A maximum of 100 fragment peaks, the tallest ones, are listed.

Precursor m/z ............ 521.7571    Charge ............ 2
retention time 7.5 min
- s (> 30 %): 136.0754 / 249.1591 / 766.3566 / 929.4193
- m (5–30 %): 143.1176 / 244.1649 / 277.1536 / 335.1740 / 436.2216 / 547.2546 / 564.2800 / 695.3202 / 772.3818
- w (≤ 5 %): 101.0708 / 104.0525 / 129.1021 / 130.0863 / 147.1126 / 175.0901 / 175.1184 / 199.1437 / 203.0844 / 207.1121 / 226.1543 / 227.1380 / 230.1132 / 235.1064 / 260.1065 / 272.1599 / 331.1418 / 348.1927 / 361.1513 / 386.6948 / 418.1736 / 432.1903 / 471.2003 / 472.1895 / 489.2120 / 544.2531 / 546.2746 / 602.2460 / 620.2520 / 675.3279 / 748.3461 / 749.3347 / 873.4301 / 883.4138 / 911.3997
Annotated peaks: 147.1126 (y1 +K), 335.1740 (y3 +GM), 436.2216 (y4 +T), 564.2800 (y5 +Q), 695.3202 (y6 +M), 766.3566 (y7 +A), 929.4193 (y8 +Y), 277.1536 (b2 +LY), 348.1927 (b3 +A), 129.1021 (y1-H2O), 130.0863 (y1-NH3), 546.2746 (y5-H2O), 547.2546 (y5-NH3), 749.3347 (y7-NH3), 249.1591 (a2), 175.0901 (int AM-CO), 203.0844 (int AM), 207.1121 (int YA-CO), 230.1132 (int QT), 235.1064 (int YA), 260.1065 (int MQ), 331.1418 (int AMQ), 361.1513 (int MQT), 418.1736 (int MQTG), 432.1903 (int AMQT), 101.0708 (Imm-Q), 104.0525 (Imm-M), 136.0754 (Imm-Y)
Candidate peptides:
1) LYAMQTGMK (99%)
Mods: none
Molecular formula: C45H75N11O13S2
Monoisotopic mass: 1041.4987 Da
Precursor error: +0.9 ppm
Backbone bonds with an ion: 7 of 8
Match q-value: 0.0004
Precursor neutral mass: 1041.500 Da
Residues whose order the peaks leave open: G7-M8

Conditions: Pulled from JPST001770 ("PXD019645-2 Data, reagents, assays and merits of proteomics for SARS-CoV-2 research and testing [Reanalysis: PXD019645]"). Proteolysis: trypsin. MS/MS acquired on Orbitrap Fusion Lumos.